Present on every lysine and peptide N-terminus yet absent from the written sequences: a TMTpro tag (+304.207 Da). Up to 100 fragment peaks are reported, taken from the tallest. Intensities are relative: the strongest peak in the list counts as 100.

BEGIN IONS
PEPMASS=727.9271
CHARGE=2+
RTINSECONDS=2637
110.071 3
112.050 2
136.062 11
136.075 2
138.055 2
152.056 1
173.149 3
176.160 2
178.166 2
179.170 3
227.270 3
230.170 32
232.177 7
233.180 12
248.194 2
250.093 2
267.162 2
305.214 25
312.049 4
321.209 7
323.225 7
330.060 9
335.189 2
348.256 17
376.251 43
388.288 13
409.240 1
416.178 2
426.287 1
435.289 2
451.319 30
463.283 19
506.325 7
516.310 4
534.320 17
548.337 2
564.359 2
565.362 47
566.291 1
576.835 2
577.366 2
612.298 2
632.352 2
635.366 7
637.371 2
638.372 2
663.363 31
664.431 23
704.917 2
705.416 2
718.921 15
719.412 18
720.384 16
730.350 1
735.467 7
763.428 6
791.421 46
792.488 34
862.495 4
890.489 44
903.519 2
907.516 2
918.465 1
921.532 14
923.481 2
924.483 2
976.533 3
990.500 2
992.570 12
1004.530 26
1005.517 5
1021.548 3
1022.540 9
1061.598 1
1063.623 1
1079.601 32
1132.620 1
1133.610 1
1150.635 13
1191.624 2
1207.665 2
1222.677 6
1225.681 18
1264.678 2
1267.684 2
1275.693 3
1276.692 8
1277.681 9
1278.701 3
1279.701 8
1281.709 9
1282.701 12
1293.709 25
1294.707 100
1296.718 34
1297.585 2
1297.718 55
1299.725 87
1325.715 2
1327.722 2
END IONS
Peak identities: 451.319 -> y(1), 565.362 -> y(2), 664.431 -> y(3), 735.467 -> y(4), 792.488 -> y(5), 921.532 -> y(6), 992.570 -> y(7), 1079.601 -> y(8), 376.251 -> b(1), 463.283 -> b(2), 534.320 -> b(3), 663.363 -> b(4), 720.384 -> b(5), 791.421 -> b(6), 890.489 -> b(7), 1004.530 -> b(8), 548.337 -> y(2)-NH3, 903.519 -> y(6)-H2O, 1061.598 -> y(8)-H2O, 516.310 -> b(3)-H2O, 348.256 -> a(1), 435.289 -> a(2), 506.325 -> a(3), 635.366 -> a(4), 763.428 -> a(6), 862.495 -> a(7), 976.533 -> a(8), 718.921 -> p-H2O(2+), 719.412 -> p-NH3(2+), 305.214 -> tag ion
Shortlist:
1. ASAEGAVNK, 0.99
Calculated monoisotopic mass: 1453.8386 Da | Precursor mass error: +0.7 ppm | Explained intensity: 48% | Backbone bonds with an ion: 8 of 8 | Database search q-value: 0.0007 | Organism: Homo sapiens | Cleavage: one end was not made by the enzyme | Order not shown by the fragments: none

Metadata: Origin (species): Homo sapiens. Conditions of this sample: strain: SK-MEL-28; material: melanoma cells. The proteins were cleaved with trypsin. Recorded with HCD fragmentation (instrument: Orbitrap Exploris 480).